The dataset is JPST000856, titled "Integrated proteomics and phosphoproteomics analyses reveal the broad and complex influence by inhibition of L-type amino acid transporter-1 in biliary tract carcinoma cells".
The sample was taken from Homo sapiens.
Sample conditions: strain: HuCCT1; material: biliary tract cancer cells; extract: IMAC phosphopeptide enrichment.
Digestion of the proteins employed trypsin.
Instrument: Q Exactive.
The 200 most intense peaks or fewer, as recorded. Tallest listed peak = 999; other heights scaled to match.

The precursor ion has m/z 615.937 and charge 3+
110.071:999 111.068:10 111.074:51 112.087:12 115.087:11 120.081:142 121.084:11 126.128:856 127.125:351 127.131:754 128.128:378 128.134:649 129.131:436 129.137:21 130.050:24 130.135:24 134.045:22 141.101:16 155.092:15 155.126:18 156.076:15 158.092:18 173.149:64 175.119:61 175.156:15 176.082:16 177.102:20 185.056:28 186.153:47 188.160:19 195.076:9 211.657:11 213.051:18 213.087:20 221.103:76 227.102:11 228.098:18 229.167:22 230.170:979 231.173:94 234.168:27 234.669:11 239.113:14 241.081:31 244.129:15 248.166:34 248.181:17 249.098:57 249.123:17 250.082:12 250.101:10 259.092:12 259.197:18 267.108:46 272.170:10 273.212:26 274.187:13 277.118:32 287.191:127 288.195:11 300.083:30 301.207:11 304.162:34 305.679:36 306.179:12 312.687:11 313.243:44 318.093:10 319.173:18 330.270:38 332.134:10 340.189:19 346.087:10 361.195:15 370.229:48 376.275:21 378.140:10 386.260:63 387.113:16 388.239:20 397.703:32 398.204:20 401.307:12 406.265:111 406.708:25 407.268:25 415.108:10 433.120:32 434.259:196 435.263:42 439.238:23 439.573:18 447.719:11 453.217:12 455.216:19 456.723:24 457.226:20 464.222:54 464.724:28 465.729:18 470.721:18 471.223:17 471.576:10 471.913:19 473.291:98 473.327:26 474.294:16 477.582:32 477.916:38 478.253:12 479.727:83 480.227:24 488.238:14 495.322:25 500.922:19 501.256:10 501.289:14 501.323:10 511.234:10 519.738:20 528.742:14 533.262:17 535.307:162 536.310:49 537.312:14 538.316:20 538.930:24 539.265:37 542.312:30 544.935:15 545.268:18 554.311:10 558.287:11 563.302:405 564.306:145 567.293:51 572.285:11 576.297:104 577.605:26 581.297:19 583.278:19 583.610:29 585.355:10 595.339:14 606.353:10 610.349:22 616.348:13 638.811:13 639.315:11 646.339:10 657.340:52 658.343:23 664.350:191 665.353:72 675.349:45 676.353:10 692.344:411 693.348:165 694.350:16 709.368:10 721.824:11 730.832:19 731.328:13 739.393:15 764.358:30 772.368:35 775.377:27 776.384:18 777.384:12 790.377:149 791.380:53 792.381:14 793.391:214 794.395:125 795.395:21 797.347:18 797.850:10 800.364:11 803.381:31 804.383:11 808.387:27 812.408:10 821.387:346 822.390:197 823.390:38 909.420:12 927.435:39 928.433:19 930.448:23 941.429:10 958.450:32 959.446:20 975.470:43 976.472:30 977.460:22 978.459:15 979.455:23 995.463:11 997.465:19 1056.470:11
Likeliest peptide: (tmt)-GFEEEHK(tmt)DS(ph)DD (confidence 99%)
Modified residues: a TMT 6/10/11-plex tag on the N-terminus, a TMT 6/10/11-plex tag on K7 and phosphorylation on S9; Calculated monoisotopic mass: 1844.7871 Da; Matched intensity: 79%; Stretches of unproven order: K7-D10
Marked peaks: 110.071 imm(H), 111.074 imm(H) iso1, 120.081 imm(F), 121.084 imm(F) iso1, 126.128 tag reporter, 127.125 tag reporter, 127.131 tag reporter, 128.128 tag reporter, 128.134 tag reporter, 129.131 tag reporter, 129.137 tag reporter, 130.135 tag reporter, 134.045 y1, 230.170 intact tag, 231.173 intact tag iso1, 239.113 int(EH-CO), 241.081 int(EE-H2O), 249.098 int(EH-H2O), 249.123 int(FE-CO), 250.101 int(EH-H2O) iso1, 259.092 int(EE), 259.197 a1, 267.108 int(EH), 277.118 int(FE), 287.191 b1, 288.195 b1 iso1, 318.093 y3-H3PO4, 406.265 a2, 407.268 a2 iso1, 433.120 y4-H3PO4, 434.259 b2, 435.263 b2 iso1, 464.222 y6-H3PO4^2+, 464.724 y6-H3PO4^2+ iso1, 470.721 b6-H2O^2+, 471.223 b6-H2O^2+ iso1, 473.291 int(K(tmt)D), 474.294 int(K(tmt)D) iso1, 479.727 b6^2+, 480.227 b6^2+ iso1, 495.322 int(HK(tmt)), 528.742 y7-H3PO4^2+, 535.307 a3, 536.310 a3 iso1, 537.312 a3 iso2, 563.302 b3, 564.306 b3 iso1, 583.278 precursor-H3PO4^3+, 583.610 precursor-H3PO4^3+ iso1, 610.349 int(HK(tmt)D), 664.350 a4, 665.353 a4 iso1, 692.344 b4, 693.348 b4 iso1, 694.350 b4 iso2, 739.393 int(EHK(tmt)D), 790.377 y5-H3PO4, 791.380 y5-H3PO4 iso1, 792.381 y5-H3PO4 iso2, 793.391 a5, 794.395 a5 iso1, 795.395 a5 iso2, 803.381 b5-H2O, 804.383 b5-H2O iso1, 821.387 b5, 822.390 b5 iso1, 823.390 b5 iso2, 927.435 y6-H3PO4, 928.433 y6-H3PO4 iso1, 930.448 a6, 958.450 b6, 959.446 b6 iso1, 1056.470 y7-H3PO4